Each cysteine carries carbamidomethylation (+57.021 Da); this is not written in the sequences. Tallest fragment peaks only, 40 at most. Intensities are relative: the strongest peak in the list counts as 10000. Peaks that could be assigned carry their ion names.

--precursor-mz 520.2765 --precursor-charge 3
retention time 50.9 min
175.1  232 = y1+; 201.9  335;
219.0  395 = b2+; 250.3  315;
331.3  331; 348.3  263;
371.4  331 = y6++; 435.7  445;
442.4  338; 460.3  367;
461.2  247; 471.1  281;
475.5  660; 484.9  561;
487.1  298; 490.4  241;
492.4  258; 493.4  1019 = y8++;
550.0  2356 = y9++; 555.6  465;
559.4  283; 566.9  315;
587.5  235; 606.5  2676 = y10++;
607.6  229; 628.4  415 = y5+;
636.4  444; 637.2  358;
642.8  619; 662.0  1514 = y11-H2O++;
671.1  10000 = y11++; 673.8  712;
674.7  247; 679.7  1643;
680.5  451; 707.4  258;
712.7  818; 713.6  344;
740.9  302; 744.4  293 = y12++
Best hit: AM(ox)EIIDELEPVKR [0.99]
Formula: C67H115N17O23S; Calculated monoisotopic mass: 1557.8072 Da; Error: +0.3 ppm; Intensity explained: 60%; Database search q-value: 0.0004

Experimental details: The sample was digested using trypsin. Fragments were measured at unit resolution, so match them within 0.5 m/z.